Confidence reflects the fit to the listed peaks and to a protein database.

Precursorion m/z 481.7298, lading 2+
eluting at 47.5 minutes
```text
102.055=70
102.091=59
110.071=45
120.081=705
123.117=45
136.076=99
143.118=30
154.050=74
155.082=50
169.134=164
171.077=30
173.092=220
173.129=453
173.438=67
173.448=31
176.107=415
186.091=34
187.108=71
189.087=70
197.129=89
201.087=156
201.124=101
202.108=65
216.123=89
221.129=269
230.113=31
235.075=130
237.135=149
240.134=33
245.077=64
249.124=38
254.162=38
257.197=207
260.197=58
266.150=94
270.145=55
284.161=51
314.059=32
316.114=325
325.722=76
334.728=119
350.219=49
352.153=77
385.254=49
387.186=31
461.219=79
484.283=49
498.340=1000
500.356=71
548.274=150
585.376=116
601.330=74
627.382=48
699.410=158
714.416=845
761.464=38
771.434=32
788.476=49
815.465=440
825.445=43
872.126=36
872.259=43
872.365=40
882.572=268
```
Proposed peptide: AEDVPVSM(+15.99)V
Probability: 0.90
Modifications: oxidation on M8
Precursor mass error: +2.5 ppm
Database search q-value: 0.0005
Observed mass: 961.445 Da
Stretches of unproven order: A1-E2, P5-V6, S7-V9
Peak labels:
102.06 → Imm-E
173.09 → a2
201.09 → b2
201.12 → y2-CH4SO
316.11 → b3
352.15 → y3
548.27 → y5

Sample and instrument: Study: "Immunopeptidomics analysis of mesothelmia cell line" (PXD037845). This sample is of Homo sapiens origin. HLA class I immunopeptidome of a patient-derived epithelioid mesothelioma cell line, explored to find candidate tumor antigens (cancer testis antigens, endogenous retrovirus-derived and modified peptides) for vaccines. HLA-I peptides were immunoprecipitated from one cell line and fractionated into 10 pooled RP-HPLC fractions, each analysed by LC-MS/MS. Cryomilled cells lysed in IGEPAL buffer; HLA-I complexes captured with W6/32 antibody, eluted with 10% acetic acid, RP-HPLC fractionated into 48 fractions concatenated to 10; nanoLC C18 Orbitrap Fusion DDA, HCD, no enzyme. The spectra come from peptides that were not subjected to protease digestion. Instrument used: Orbitrap Fusion.